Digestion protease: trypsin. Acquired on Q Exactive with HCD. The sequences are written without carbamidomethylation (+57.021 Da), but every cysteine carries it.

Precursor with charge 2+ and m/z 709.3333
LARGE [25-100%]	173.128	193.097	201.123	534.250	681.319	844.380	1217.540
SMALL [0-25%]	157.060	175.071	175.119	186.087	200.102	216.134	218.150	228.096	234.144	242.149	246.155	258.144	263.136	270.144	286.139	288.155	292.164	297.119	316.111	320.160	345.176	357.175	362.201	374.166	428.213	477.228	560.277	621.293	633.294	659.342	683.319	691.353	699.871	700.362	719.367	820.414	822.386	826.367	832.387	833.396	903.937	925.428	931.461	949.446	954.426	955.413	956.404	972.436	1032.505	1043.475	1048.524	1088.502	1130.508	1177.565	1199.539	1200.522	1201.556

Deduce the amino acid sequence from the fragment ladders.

Charge 2+ and m/z 709.3333 put the neutral mass of the precursor at 1416.652 Da.

y ions read from the C-terminal end; the starting point is water plus a proton (19.018):
y2 234.144: +215.126 = a gap that may be K + S (this step gives no order)
y3 362.201: +128.057 = Q
y4 477.228: +115.027 = D
y5 534.250: +57.022 = G
y6 681.319: +147.069 = F
y7 844.380: +163.061 = Y
y8 972.436: +128.056 = Q
y9 1043.475: +71.039 = A
y10 1130.508: +87.033 = S
y11 1217.540: +87.032 = S
Subtracting the last y ion from MH+: 200.12 = a gap that may be L/I + S, or T + V (this step gives no order)

The b series is read from the N-terminus and starts from a proton (1.007):
b2 201.123: +200.116 = a gap that may be L/I + S, or T + V (this step gives no order)
b3 288.155: +87.032 = S

Combined: [gap 200.116]SSAQYFGDQ[gap 215.126]. These steps give only the mass of each gap.

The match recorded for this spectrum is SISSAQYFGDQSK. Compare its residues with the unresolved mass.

200.116: SI, 200.116 by calculation
215.126: SK, 215.127 by calculation
Whole peptide: calculated 1416.652 Da, measured 1416.652.

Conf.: very strong
Peak identities:
y2: 234.144
y3: 362.201
y4: 477.228
y5: 534.250
y6: 681.319
y7: 844.380
y8: 972.436
y9: 1043.475
y10: 1130.508
y11: 1217.540
b2: 201.123
b3: 288.155
y2-18: 216.134
y3-17: 345.176
y7-18: 826.367
y8-18: 954.426
y8-17: 955.413
y11-18: 1199.539
y11-17: 1200.522
b3-18: 270.144
b4-18: 357.175
b5-18: 428.213
a2: 173.128
int SS-18: 157.060
int SS: 175.071
int AQ: 200.102
int SSAQ: 374.166